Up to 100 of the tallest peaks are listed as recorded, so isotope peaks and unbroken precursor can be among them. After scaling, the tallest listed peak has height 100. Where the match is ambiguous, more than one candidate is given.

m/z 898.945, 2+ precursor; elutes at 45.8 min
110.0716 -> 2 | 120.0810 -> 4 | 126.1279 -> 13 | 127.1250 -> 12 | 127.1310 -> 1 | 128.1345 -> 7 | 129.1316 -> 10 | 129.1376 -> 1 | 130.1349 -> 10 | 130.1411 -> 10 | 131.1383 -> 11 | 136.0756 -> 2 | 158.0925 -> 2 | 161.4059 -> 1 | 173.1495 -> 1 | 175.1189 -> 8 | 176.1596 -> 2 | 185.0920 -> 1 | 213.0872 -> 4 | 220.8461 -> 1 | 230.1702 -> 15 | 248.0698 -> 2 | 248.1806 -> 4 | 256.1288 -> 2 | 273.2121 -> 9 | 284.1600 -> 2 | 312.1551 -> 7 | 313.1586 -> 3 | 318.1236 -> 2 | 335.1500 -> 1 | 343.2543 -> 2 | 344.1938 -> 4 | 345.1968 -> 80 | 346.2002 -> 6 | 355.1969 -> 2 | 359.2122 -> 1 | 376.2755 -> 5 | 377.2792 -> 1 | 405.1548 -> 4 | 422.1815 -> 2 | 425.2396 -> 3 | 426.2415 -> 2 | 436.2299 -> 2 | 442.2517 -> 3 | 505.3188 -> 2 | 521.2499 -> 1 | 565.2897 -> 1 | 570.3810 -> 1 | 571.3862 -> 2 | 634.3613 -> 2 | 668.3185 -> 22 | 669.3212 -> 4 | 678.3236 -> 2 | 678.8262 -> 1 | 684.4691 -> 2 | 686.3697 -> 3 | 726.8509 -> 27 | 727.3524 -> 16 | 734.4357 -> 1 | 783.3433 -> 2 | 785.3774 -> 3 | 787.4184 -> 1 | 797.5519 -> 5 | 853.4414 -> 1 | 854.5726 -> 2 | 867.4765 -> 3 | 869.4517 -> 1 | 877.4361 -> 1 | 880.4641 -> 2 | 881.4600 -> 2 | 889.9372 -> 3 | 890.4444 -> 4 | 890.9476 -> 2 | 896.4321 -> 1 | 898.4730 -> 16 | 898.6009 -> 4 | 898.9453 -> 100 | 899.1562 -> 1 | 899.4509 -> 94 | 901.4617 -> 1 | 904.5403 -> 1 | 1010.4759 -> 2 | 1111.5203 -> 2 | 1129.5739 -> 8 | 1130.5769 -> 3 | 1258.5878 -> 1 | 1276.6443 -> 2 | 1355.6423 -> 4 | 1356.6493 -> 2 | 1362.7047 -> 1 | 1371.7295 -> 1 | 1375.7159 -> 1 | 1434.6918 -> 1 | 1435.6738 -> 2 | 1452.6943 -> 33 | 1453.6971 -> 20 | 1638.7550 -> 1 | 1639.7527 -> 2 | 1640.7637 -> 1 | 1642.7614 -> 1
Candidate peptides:
1. [+229.1629]-DPPFTNLDFVSC[+57.0215]R: 99%
Modified residues: a TMT 6/10/11-plex tag on the N-terminus and carbamidomethylation on C12 | Formula: C77[13C]4H122N19[15N]O24S | Backbone bonds with an ion: 12 of 12 | Observed mass: 1795.875 Da | Stretches of unproven order: none
Fragment ions: 175.1189 y1, 335.1500 y2, 422.1815 y3, 521.2499 y4, 668.3185 y5, 783.3433 y6, 896.4321 y7, 1010.4759 y8, 1111.5203 y9, 1258.5878 y10, 1355.6423 y11, 678.3236 y11++, 1452.6943 y12, 726.8509 y12++, 345.1968 b1, 442.2517 b2, 686.3697 b4, 787.4184 b5, 901.4617 b6, 1129.5739 b8, 1276.6443 b9, 1375.7159 b10, 158.0925 y1-NH3, 318.1236 y2-NH3, 405.1548 y3-NH3, 1434.6918 y12-H2O, 1435.6738 y12-NH3, 889.9372 prec-H2O++, 898.9453 prec++, 248.0698 internal SC[+57.0215], 120.0810 immonium F, 230.1702 tag ion, 126.1279 tag reporter, 127.1250 tag reporter, 127.1310 tag reporter, 128.1345 tag reporter, 129.1316 tag reporter, 129.1376 tag reporter, 130.1349 tag reporter, 130.1411 tag reporter, 131.1383 tag reporter, 346.2002 b1 isotope, 669.3212 y5 isotope, 678.8262 y11++ isotope, 727.3524 y12++ isotope, 890.4444 prec-H2O++ isotope, 890.9476 prec-H2O++ 2nd isotope, 899.4509 prec++ isotope, 1130.5769 b8 isotope, 1356.6493 y11 isotope, 1453.6971 y12 isotope

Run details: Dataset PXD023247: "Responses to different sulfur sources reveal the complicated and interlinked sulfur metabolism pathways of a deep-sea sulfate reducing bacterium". This sample is of Oceanidesulfovibrio marinus origin. Protein cleavage by trypsin. Which instrument and fragmentation? Q Exactive Plus and HCD.